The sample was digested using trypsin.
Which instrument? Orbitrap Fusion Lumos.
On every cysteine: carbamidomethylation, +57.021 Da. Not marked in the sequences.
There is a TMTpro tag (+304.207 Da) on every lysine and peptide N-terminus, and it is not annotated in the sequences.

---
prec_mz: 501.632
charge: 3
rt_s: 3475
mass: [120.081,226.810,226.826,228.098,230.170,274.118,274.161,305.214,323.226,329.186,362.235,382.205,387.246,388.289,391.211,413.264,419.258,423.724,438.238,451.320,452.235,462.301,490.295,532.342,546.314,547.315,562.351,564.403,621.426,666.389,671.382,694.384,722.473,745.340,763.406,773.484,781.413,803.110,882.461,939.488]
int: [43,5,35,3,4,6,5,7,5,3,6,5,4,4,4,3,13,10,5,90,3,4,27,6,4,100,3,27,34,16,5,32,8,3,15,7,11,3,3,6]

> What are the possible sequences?
GGAGFSTGLK (99%)

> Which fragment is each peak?
120.08 = imm(F), 305.21 = cleaved tag, 362.24 = b1, 419.26 = b2, 451.32 = y1, 462.30 = a3, 490.30 = b3, 547.32 = b4, 564.40 = y2, 621.43 = y3, 666.39 = a5, 694.38 = b5, 722.47 = y4, 763.41 = b6-H2O, 781.41 = b6, 882.46 = b7, 939.49 = b8